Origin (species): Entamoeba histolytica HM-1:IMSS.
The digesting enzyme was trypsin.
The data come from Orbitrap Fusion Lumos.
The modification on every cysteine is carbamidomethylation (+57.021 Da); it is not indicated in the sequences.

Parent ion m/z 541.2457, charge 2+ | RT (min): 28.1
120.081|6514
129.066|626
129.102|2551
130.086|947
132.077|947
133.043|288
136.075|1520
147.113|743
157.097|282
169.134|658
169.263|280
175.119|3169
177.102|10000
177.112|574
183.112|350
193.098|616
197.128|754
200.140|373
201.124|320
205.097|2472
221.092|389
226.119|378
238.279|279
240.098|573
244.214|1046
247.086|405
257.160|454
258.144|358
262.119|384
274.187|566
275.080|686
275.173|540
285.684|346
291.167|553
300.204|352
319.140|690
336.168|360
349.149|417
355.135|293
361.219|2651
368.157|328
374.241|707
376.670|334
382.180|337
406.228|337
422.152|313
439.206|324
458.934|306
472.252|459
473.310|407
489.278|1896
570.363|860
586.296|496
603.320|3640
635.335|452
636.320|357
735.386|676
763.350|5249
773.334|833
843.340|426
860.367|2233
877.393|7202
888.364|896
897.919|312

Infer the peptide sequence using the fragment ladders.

A precursor at m/z 541.2457 with charge 2+ means a neutral mass of 1080.477 Da.

y ions: C-terminus first, starting mass water plus a proton (19.018):
y1 175.119: +156.101 = R
y2 274.187: +99.068 = V
y3 361.219: +87.032 = S
y4 489.278: +128.059 = Q
y5 603.320: +114.042 = N
y6 763.350: +160.030 = C(+57.02)
y7 877.393: +114.043 = N
From: last y ion; to: whole peptide (MH+); difference: 204.09 = a gap that could be F + G

We read the b series from the N-terminus, starting from a proton (1.007):
b2 205.097: +204.090 = a gap that could be F + G
b3 319.140: +114.043 = N

From these steps alone: [gap 204.090]NCNQSVR.

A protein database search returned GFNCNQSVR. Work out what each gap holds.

204.090: GF, 204.090 by calculation
The peptide's calculated mass is 1080.477 Da.

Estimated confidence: near certain
Labelled peaks:
Imm-F	120.08
Imm-C(cam)	133.04
y1	175.12
a2	177.10
b2	205.10
internal NC-CO	247.09
y2-NH3	257.16
internal FN	262.12
y2	274.19
internal NC	275.08
b3	319.14
y3	361.22
y6++	382.18
internal FNC	422.15
y7++	439.21
y4-NH3	472.25
y4	489.28
y5-NH3	586.30
y5	603.32
y6	763.35
y7-NH3	860.37
y7	877.39